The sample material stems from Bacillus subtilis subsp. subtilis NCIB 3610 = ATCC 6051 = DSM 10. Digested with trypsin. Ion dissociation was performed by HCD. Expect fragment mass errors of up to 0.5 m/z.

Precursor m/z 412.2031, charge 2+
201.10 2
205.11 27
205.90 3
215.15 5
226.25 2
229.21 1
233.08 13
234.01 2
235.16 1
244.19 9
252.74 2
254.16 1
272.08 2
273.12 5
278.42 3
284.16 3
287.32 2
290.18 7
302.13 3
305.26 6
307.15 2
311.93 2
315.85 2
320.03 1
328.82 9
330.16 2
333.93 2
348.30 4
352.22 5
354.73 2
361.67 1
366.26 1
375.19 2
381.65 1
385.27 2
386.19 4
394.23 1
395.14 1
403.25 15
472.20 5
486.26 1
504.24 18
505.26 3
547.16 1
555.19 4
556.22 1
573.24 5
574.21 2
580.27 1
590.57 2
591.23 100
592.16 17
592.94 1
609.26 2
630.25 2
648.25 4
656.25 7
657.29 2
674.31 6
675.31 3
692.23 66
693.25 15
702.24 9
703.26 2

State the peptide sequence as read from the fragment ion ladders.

The precursor ion at m/z 412.2031 carries charge 2+, so its neutral mass is 822.392 Da.

Series: y; read from: C-terminus; start: water plus a proton (19.018):
y2 290.18: +271.16 = tentatively D + R, order unknown
y3 403.25: +113.07 = L/I
y4 504.24: +100.99 = T
y5 591.23: +86.99 = S
y6 692.23: +101.00 = T
Step from the final y ion to the whole peptide (MH+): 131.17 = M

What the steps support is MTSTL[gap 271.16]; they leave the rest open. Any L could be I.

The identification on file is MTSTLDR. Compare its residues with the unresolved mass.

The gap of 271.16 is DR, calculated 271.128.
Peptide mass: 822.391 Da (calculated).

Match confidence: near certain, 99%
Assignments: a2 205.11, b2-H2O 215.15, b2 233.08, y2-NH3 273.12, y2 290.18, b3-H2O 302.13, y3-NH3 386.19, y3 403.25, y4 504.24, y4 13C 505.26, y5-H2O 573.24, y5 591.23, y5 13C 592.16, y6-H2O 674.31, y6 692.23, y6 13C 693.25